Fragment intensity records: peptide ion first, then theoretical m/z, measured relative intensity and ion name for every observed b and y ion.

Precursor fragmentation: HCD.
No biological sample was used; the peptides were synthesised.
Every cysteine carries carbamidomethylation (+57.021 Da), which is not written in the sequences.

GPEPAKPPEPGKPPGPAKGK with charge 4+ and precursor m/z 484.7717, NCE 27
- 147.11 | 152 (y1)
- 155.08 | 2864 (b2)
- 204.13 | 181 (y2)
- 284.12 | 2207 (b3)
- 345.21 | 878 (y11(3+))
- 376.23 | 2125 (y8(2+))
- 387.71 | 234 (b8(2+))
- 452.93 | 964 (y14(3+))
- 495.62 | 257 (y15(3+))
- 517.31 | 2681 (y11(2+))
- 519.30 | 146 (y16(3+))
- 551.65 | 10000 (y17(3+))
- 580.31 | 132 (b6)
- 594.67 | 853 (y18(3+))
- 630.36 | 490 (y13(2+))
- 654.39 | 484 (y7)
- 678.89 | 2839 (y14(2+))
- 742.93 | 178 (y15(2+))
- 751.45 | 1338 (y8)
- 778.45 | 164 (y16(2+))

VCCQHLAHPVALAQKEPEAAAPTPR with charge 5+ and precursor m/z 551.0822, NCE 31
- 175.12 | 816 (y1)
- 235.64 | 4526 (y4(2+))
- 260.11 | 1520 (b2)
- 271.16 | 482 (y5(2+))
- 272.17 | 2089 (y2)
- 373.22 | 1766 (y3)
- 401.52 | 485 (b10(3+))
- 420.14 | 477 (b3)
- 455.24 | 672 (y9(2+))
- 470.27 | 10000 (y4)
- 503.72 | 1223 (b8(2+))
- 529.26 | 765 (b14(3+))
- 541.31 | 2147 (y5)
- 552.25 | 884 (b9(2+))
- 601.78 | 1340 (b10(2+))
- 612.35 | 828 (y6)
- 614.97 | 545 (b16(3+))
- 637.30 | 1002 (b11(2+))
- 690.34 | 700 (b18(3+))
- 693.84 | 1221 (b12(2+))
- 714.02 | 3220 (b19(3+))
- 729.36 | 1700 (b13(2+))
- 737.70 | 2483 (b20(3+))
- 761.38 | 906 (b21(3+))
- 793.39 | 936 (b14(2+))
- 909.48 | 749 (y9)
- 1006.43 | 784 (b8)

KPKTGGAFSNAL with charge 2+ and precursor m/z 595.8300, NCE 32
- 132.10 | 2485 (y1)
- 203.14 | 4573 (y2)
- 226.15 | 3044 (b2)
- 317.18 | 740 (y3)
- 320.69 | 87 (b7(2+))
- 354.25 | 787 (b3)
- 394.23 | 1316 (b8(2+))
- 404.21 | 524 (y4)
- 437.74 | 1735 (b9(2+))
- 455.30 | 298 (b4)
- 494.76 | 10000 (b10(2+))
- 530.28 | 8618 (b11(2+))
- 531.78 | 574 (y11(2+))
- 551.28 | 243 (y5)
- 569.34 | 543 (b6)
- 640.38 | 3762 (b7)
- 736.36 | 120 (y8)
- 787.45 | 5078 (b8)
- 837.41 | 181 (y9)
- 874.48 | 4238 (b9)
- 965.51 | 673 (y10)
- 988.52 | 4868 (b10)
- 1059.56 | 1857 (b11)
- 1062.56 | 1643 (y11)

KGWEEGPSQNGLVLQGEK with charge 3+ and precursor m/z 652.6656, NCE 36
- 147.11 | 3220 (y1)
- 186.12 | 400 (b2)
- 333.18 | 6079 (y3)
- 372.20 | 1236 (b3)
- 461.24 | 3459 (y4)
- 501.25 | 1538 (b4)
- 574.32 | 10000 (y5)
- 585.76 | 2722 (b11(2+))
- 630.29 | 2194 (b5)
- 673.39 | 9331 (y6)
- 687.31 | 6763 (b6)
- 786.47 | 1182 (y7)
- 843.49 | 3169 (y8)
- 871.39 | 2020 (b8)
- 957.54 | 2363 (y9)
- 999.45 | 1698 (b9)
- 1113.50 | 407 (b10)
- 1170.52 | 955 (b11)

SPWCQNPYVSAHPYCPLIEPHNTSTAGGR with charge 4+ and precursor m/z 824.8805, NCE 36
- 175.12 | 825 (y1)
- 185.09 | 2230 (b2)
- 289.16 | 316 (y3)
- 360.20 | 1108 (y4)
- 371.17 | 3276 (b3)
- 450.72 | 2983 (y9(2+))
- 461.25 | 673 (y5)
- 499.24 | 3613 (y10(2+))
- 531.20 | 685 (b4)
- 548.28 | 1588 (y6)
- 649.33 | 3167 (y7)
- 659.26 | 659 (b5)
- 725.38 | 1606 (y14(2+))
- 763.37 | 7202 (y8)
- 773.30 | 1594 (b6)
- 805.39 | 1157 (y15(2+))
- 842.07 | 287 (y23(3+))
- 900.43 | 1683 (y9)
- 924.39 | 357 (b15(2+))
- 935.45 | 1376 (y17(2+))
- 997.48 | 10000 (y10)
- 1083.01 | 366 (y20(2+))
- 1126.52 | 3950 (y11)
- 1132.55 | 309 (y21(2+))
- 1239.61 | 1700 (y12)
- 1262.61 | 804 (y23(2+))
- 1267.57 | 263 (b21(2+))
- 1352.69 | 281 (y13)
- 1449.74 | 2206 (y14)
- 1869.89 | 720 (y17)

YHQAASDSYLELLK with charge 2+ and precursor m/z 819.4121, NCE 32
- 147.11 | 1141 (y1)
- 260.20 | 1106 (y2)
- 301.13 | 10000 (b2)
- 373.28 | 732 (y3)
- 429.19 | 3167 (b3)
- 430.68 | 74 (b8(2+))
- 500.23 | 790 (b4)
- 502.32 | 845 (y4)
- 512.21 | 200 (b9(2+))
- 568.75 | 214 (b10(2+))
- 571.26 | 575 (b5)
- 615.41 | 599 (y5)
- 633.28 | 235 (b11(2+))
- 658.29 | 184 (b6)
- 737.88 | 1761 (y13(2+))
- 773.32 | 250 (b7)
- 778.47 | 142 (y6)
- 860.35 | 325 (b8)
- 865.50 | 751 (y7)
- 980.53 | 316 (y8)
- 1023.42 | 663 (b9)
- 1067.56 | 1031 (y9)
- 1136.50 | 479 (b10)
- 1138.60 | 1338 (y10)
- 1209.64 | 2422 (y11)
- 1265.54 | 858 (b11)
- 1337.69 | 1920 (y12)
- 1378.63 | 367 (b12)
- 1491.71 | 134 (b13)

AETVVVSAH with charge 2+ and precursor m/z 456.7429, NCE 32
- 156.08 | 10000 (y1)
- 201.09 | 6035 (b2)
- 227.11 | 2786 (y2)
- 256.64 | 75 (y5(2+))
- 302.13 | 2272 (b3)
- 306.18 | 61 (y6(2+))
- 314.15 | 5713 (y3)
- 401.20 | 272 (b4)
- 413.21 | 5005 (y4)
- 500.27 | 100 (b5)
- 512.28 | 7222 (y5)
- 611.35 | 1543 (y6)
- 712.40 | 1857 (y7)
- 841.44 | 68 (y8)

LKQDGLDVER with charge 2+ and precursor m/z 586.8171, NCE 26
- 175.12 | 562 (y1)
- 242.19 | 4404 (b2)
- 304.16 | 292 (y2)
- 370.24 | 1611 (b3)
- 403.23 | 1165 (y3)
- 466.23 | 528 (y8(2+))
- 485.27 | 1138 (b4)
- 518.26 | 815 (y4)
- 530.28 | 4880 (y9(2+))
- 542.29 | 191 (b5)
- 631.34 | 300 (y5)
- 655.38 | 305 (b6)
- 688.36 | 2568 (y6)
- 770.40 | 638 (b7)
- 803.39 | 3499 (y7)
- 869.47 | 118 (b8)
- 931.45 | 10000 (y8)
- 998.52 | 272 (b9)
- 1059.54 | 76 (y9)

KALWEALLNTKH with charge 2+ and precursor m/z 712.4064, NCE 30
- 156.08 | 10000 (y1)
- 200.14 | 648 (b2)
- 284.17 | 670 (y2)
- 313.22 | 1423 (b3)
- 385.22 | 580 (y3)
- 463.26 | 55 (y8(2+))
- 499.26 | 612 (y4)
- 499.30 | 597 (b4)
- 556.30 | 349 (y9(2+))
- 570.82 | 66 (b10(2+))
- 612.35 | 1049 (y5)
- 612.84 | 869 (y10(2+))
- 628.35 | 821 (b5)
- 634.87 | 107 (b11(2+))
- 648.36 | 472 (y11(2+))
- 699.38 | 928 (b6)
- 725.43 | 756 (y6)
- 796.47 | 1421 (y7)
- 812.47 | 1415 (b7)
- 1039.59 | 643 (b9)
- 1111.59 | 1525 (y9)
- 1140.64 | 885 (b10)
- 1224.67 | 700 (y10)
- 1268.74 | 1498 (b11)
- 1295.71 | 445 (y11)